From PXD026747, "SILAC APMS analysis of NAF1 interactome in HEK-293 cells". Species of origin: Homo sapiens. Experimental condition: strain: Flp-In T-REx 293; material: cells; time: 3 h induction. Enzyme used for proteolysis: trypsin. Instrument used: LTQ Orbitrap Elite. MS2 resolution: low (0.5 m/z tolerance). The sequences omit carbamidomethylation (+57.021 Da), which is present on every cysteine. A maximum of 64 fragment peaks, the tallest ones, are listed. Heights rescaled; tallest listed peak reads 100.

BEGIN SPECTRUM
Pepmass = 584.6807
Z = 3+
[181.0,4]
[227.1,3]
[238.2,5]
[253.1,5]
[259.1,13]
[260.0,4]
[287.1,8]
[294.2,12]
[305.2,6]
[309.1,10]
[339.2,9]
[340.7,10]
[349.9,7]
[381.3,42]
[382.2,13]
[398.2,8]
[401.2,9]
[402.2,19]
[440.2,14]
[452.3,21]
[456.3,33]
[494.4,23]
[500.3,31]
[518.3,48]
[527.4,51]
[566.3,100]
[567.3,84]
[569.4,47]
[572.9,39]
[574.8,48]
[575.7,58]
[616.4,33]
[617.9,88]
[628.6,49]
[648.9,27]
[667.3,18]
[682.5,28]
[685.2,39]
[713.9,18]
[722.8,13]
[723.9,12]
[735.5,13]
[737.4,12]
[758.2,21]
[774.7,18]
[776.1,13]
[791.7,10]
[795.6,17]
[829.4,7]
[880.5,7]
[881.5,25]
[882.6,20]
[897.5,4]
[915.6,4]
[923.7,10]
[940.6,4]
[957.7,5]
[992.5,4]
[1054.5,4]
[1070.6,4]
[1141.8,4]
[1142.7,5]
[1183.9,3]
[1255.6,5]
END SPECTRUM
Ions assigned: 238.2: y2, 309.1: y3, 456.3: y4, 569.4: y5, 682.5: y6, 795.6: y7, 398.2: y7(2+), 923.7: y8, 617.9: y11(2+), 667.3: y12(2+), 774.7: y14(2+), 518.3: b5, 829.4: b8, 957.7: b9, 1070.6: b10, 1183.9: b11, 648.9: b12(2+), 722.8: b13(2+), 758.2: b14(2+), 401.2: b4-H2O, 500.3: b5-H2O, 940.6: b9-NH3
What it could be:
  GM[+15.9949]TLVTPLQLLLFASK[+4.0251]	0.99
Theoretical neutral mass: 1751.0205 Da; Backbone bonds with an ion: 10 of 15; Protein match: ATP-dependent RNA helicase A (DHX9, Q08211); Location: 1058-1073; Taxon: Homo sapiens; Precursor neutral mass: 1751.020 Da; Order not fixed by the main ion series: G1-M2, T3-L4, T6-L8, S15-K16